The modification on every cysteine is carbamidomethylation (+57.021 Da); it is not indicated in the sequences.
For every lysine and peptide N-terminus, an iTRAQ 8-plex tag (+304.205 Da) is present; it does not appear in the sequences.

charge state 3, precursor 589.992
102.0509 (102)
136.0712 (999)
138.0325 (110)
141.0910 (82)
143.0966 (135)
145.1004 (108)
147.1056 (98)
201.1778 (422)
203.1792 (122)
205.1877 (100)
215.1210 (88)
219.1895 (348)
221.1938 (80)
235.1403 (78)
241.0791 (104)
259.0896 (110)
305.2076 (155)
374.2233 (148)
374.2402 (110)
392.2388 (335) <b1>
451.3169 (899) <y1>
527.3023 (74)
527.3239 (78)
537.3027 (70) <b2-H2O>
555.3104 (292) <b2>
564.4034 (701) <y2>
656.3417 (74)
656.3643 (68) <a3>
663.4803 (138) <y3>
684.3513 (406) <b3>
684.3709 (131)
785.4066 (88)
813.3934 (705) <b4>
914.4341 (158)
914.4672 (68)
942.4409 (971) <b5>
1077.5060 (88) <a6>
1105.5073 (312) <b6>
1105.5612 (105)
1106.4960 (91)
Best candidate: SYEEEYVLK
Posterior probability: 99%
Mods: only the fixed ones | Calculated mass: 1766.9552 Da | Explained intensity: 53% | Order taken from the database: none

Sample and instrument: Sample source (organism): Arachis hypogaea. Recorded for this sample: run type: fraction series; material: shell; extract: high-pH reversed-phase peptide fraction; itraq channels: mixed treatment conditions. enzyme=trypsin. The peptides were measured on TripleTOF 5600.